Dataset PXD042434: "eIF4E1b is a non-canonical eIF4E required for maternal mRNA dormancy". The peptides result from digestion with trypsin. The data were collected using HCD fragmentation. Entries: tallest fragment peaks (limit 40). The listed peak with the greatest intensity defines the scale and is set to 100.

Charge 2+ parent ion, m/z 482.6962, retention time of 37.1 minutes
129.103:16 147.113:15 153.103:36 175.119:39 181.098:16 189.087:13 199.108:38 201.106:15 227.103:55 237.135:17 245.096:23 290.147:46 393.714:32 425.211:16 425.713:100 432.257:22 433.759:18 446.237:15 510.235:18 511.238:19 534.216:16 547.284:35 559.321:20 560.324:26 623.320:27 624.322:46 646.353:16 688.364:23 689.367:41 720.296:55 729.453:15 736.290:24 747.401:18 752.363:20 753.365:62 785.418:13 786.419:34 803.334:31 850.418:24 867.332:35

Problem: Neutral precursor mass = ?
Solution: The calculation (m/z − 1.00728) × 2 returns 963.378 Da.

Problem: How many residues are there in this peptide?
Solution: A total of 7 residues.

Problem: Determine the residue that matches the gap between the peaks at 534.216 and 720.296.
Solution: The spacing comes out at 186.080. That corresponds to tryptophan (W), residue mass 186.079.

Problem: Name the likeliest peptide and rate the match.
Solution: PM(+15.99)WEDDR, firm, 99%

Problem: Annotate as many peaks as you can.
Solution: 175.119 (y1 +R), 290.147 (y2 +D), 534.216 (y4 +ED), 720.296 (y5 +W), 867.332 (y6 +M(+15.99)), 245.096 (b2 +PM(+15.99)), 803.334 (y6-CH4SO), 181.098 (b2-CH4SO)

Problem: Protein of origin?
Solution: Eukaryotic translation initiation factor 4E family member 1c isoform X1 (eif4e1c, A0AC58H109), residues 113 to 119.

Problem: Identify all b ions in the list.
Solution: b2.